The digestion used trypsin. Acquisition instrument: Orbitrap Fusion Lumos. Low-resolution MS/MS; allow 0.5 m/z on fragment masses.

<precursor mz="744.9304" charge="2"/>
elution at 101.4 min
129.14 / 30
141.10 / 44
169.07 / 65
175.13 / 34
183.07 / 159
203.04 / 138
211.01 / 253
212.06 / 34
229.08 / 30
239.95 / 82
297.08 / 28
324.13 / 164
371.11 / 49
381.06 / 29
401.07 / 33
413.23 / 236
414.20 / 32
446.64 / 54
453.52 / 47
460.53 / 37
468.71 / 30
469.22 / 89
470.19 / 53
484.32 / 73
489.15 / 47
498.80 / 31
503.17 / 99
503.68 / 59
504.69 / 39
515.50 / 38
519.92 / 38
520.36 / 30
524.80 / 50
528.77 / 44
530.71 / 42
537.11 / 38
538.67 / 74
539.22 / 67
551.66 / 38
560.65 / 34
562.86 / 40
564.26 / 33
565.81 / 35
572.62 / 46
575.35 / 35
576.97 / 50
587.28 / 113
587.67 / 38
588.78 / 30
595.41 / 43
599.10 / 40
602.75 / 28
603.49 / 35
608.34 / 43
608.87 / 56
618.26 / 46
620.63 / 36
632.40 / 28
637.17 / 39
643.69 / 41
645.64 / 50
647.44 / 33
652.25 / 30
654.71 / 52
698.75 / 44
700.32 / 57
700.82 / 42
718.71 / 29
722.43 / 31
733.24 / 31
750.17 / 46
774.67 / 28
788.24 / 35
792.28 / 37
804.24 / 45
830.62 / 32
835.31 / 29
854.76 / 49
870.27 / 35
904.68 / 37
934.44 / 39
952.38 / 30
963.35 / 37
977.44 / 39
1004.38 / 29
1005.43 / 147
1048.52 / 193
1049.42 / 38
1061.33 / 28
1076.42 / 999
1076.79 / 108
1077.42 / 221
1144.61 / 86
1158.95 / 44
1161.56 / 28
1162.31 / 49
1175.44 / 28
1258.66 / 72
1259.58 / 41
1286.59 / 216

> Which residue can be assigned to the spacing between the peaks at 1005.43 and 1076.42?
Subtraction gives 70.99, which matches the residue mass of alanine (A) (71.04).

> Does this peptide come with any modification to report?
Modifications to report: none.

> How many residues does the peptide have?
The peptide is 15 residues long.

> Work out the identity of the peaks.
mz,ion
203.04,y2
413.23,y4
414.20,y4 isotope
469.22,b5
484.32,y5
503.17,b10 2+
587.28,b12 2+
792.28,b8
1005.43,b10
1048.52,a11
1076.42,b11
1286.59,b13

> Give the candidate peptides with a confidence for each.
{"AAIGRPPENVAPLLA": "near certain"}

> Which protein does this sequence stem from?
Arsenate reductase (arsC2, Q0K5S8), residues 105 to 119.

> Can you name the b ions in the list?
b5, b8, b10, b11, b12 and b13.